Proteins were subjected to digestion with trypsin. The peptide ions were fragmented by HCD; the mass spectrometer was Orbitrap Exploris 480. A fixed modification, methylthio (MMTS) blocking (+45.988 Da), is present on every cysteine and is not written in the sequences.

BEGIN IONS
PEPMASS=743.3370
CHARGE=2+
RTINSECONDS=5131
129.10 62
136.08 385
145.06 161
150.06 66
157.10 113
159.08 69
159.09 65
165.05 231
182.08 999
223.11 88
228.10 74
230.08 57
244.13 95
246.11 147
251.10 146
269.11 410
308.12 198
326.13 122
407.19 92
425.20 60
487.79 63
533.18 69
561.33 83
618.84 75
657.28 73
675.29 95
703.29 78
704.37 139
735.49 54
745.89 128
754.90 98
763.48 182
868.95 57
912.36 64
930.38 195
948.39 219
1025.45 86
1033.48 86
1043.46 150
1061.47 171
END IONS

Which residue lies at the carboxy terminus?
Tyrosine, written Y.

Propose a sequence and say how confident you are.
1. TGSLGGSDTDGIVGSY, 0.99

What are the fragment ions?
182.08 y(1) +Y | 269.11 y(2) +S | 326.13 y(3) +G | 425.20 y(4) +V | 159.08 b(2) +TG | 246.11 b(3) +S | 675.29 b(8) | 948.39 b(11) +TDG | 1061.47 b(12) +I | 251.10 y(2)-H2O | 308.12 y(3)-H2O | 407.19 y(4)-H2O | 228.10 b(3)-H2O | 657.28 b(8)-H2O | 930.38 b(11)-H2O | 1043.46 b(12)-H2O | 1033.48 a(12) | 129.10 internal VG-CO | 145.06 internal GS | 157.10 internal VG | 244.13 internal VGS | 136.08 imm Y